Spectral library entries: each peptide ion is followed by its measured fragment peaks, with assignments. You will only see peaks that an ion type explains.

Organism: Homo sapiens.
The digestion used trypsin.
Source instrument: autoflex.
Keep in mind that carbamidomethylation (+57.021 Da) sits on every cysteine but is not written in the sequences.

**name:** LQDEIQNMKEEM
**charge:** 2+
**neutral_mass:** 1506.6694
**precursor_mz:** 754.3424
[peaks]
m/z 261.088 rel_int 31.1 id y2-H2O+, m/z 358.158 rel_int 23.6 id int(DEI), m/z 486.218 rel_int 35.2 id b4+, m/z 536.237 rel_int 25.8 id y4+
m/z 581.282 rel_int 25.2 id b5-H2O+, m/z 599.300 rel_int 29.3 id b5+, m/z 615.297 rel_int 33.3 id b10++, m/z 615.794 rel_int 42.7 id b10++ 13C
m/z 667.274 rel_int 58.0 id y5+, m/z 679.812 rel_int 78.6 id b11++, m/z 745.823 rel_int 20.6 id precursor-NH3++, m/z 746.327 rel_int 28.8 id precursor-NH3++ 13C
m/z 781.320 rel_int 76.6 id y6+, m/z 892.344 rel_int 23.9 id y7-NH3+, m/z 909.375 rel_int 100.0 id y7+, m/z 972.447 rel_int 31.2 id b8+
m/z 1022.451 rel_int 41.2 id y8+, m/z 1151.490 rel_int 22.2 id y9+, m/z 1266.538 rel_int 60.2 id y10+
$$$$
ID confidence: firm, 99%

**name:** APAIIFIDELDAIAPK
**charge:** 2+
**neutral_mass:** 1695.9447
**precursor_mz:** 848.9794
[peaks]
m/z 240.131 rel_int 78.6 id b3+, m/z 315.202 rel_int 13.7 id y3+, m/z 325.223 rel_int 51.7 id a4+, m/z 353.216 rel_int 100.0 id b4+
m/z 358.158 rel_int 11.4 id int(IDE), m/z 395.264 rel_int 35.1 id int(PAII), m/z 466.299 rel_int 89.2 id b5+, m/z 499.327 rel_int 9.8 id y5+
m/z 585.370 rel_int 10.3 id a6+, m/z 613.369 rel_int 63.1 id b6+, m/z 614.346 rel_int 21.7 id y6+, m/z 726.455 rel_int 15.6 id b7+
m/z 727.442 rel_int 22.3 id y7+, m/z 813.453 rel_int 19.5 id y15++, m/z 839.974 rel_int 15.9 id precursor-H2O++, m/z 856.474 rel_int 17.2 id y8+
m/z 971.497 rel_int 72.9 id y9+, m/z 1067.579 rel_int 10.4 id y10-NH3+, m/z 1084.589 rel_int 45.0 id y10+, m/z 1231.657 rel_int 59.5 id y11+
m/z 1344.753 rel_int 9.5 id y12+
$$$$
ID confidence: firm, 99%

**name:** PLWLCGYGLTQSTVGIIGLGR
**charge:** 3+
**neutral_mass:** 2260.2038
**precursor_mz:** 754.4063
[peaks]
m/z 232.140 rel_int 4.6 id y2+, m/z 397.218 rel_int 12.4 id b3+, m/z 402.242 rel_int 26.5 id y4+, m/z 510.304 rel_int 12.1 id b4+
m/z 515.328 rel_int 41.6 id y5+, m/z 550.815 rel_int 9.9 id y11++, m/z 628.411 rel_int 25.2 id y6+, m/z 670.331 rel_int 16.1 id b5+
m/z 685.431 rel_int 100.0 id y7+, m/z 784.499 rel_int 53.0 id y8+, m/z 862.425 rel_int 6.1 id a7+, m/z 885.554 rel_int 20.6 id y9+
m/z 890.424 rel_int 16.5 id b7+, m/z 947.439 rel_int 32.9 id b8+, m/z 972.583 rel_int 14.7 id y10+, m/z 1060.522 rel_int 25.8 id b9+
m/z 1161.582 rel_int 5.0 id b10+
$$$$
ID confidence: firm, 99%

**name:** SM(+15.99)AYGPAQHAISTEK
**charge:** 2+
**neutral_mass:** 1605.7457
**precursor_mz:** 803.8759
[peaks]
m/z 235.073 rel_int 12.5 id b2+, m/z 306.110 rel_int 21.7 id b3+, m/z 441.178 rel_int 14.0 id a4+, m/z 446.225 rel_int 12.3 id y4-H2O+
m/z 464.234 rel_int 43.1 id y4+, m/z 469.170 rel_int 25.6 id b4+, m/z 541.279 rel_int 12.6 id y10++, m/z 569.789 rel_int 12.1 id y11++
m/z 577.319 rel_int 12.8 id y5+, m/z 648.356 rel_int 15.5 id y6+, m/z 651.324 rel_int 58.1 id y12++, m/z 686.835 rel_int 6.2 id y13++
m/z 768.374 rel_int 6.3 id y7-NH3+, m/z 771.876 rel_int 100.0 id precursor-CH4SO++, m/z 785.416 rel_int 40.8 id y7+, m/z 794.868 rel_int 11.6 id precursor-H2O++
m/z 795.379 rel_int 23.7 id precursor-NH3++, m/z 959.402 rel_int 8.8 id b9+, m/z 1030.444 rel_int 16.3 id b10+, m/z 1081.572 rel_int 9.4 id y10+
m/z 1138.581 rel_int 56.7 id y11+, m/z 1143.522 rel_int 10.5 id b11+, m/z 1372.673 rel_int 8.9 id y13+
$$$$
ID confidence: firm, 99%